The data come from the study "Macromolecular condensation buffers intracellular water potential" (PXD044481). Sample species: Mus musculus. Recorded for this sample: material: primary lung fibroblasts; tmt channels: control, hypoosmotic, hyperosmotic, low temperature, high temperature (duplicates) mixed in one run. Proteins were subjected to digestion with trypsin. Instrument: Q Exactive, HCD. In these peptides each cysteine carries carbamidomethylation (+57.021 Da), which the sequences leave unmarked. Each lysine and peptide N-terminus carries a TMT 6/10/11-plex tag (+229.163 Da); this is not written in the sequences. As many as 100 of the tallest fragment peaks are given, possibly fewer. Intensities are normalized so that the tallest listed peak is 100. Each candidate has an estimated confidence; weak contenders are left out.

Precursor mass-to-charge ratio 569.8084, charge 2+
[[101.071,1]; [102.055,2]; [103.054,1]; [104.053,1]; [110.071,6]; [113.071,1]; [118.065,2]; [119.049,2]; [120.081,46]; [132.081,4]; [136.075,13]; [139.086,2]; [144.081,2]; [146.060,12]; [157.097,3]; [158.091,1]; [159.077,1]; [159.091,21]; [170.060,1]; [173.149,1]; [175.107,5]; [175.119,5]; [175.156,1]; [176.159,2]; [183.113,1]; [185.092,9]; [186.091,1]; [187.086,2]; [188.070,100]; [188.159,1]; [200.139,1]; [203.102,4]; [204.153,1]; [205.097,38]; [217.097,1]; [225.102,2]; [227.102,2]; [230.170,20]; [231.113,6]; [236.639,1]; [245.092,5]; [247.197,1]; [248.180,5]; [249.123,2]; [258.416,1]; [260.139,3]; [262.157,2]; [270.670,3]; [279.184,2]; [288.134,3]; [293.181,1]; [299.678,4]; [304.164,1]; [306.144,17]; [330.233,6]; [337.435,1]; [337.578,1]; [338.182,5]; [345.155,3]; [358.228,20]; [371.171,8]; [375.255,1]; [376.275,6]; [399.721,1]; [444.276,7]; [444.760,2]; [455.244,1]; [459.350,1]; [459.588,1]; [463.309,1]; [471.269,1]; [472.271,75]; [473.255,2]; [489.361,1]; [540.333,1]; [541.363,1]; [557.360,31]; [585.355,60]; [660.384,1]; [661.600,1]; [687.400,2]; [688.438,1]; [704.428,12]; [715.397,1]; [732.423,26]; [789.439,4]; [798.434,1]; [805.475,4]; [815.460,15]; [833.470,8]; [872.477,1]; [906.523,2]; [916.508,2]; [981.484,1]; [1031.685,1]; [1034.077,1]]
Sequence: QNLFTTW
Conf.: secure, 99%
Mods: only the fixed ones
Molecular formula: C51[13C]4H80N11[15N]O14
Error: +0.1 ppm
Measured neutral mass: 1137.602 Da
Termini: one end was not made by the enzyme
Residues whose order the peaks leave open: none
Labelled peaks: 101.071 imm(Q), 120.081 imm(F), 159.091 imm(W), 175.107 internal TT-CO, 185.092 internal TT-H2O, 187.086 y1-H2O, 203.102 internal TT, 205.097 y1, 230.170 tag ion, 231.113 internal FT-H2O, 249.123 internal FT, 288.134 y2-H2O, 306.144 y2, 330.233 a1, 358.228 b1, 444.276 a2, 455.244 b2-NH3, 472.271 b2, 557.360 a3, 585.355 b3, 704.428 a4, 715.397 b4-NH3, 732.423 b4, 805.475 a5, 815.460 b5-H2O, 833.470 b5, 916.508 b6-H2O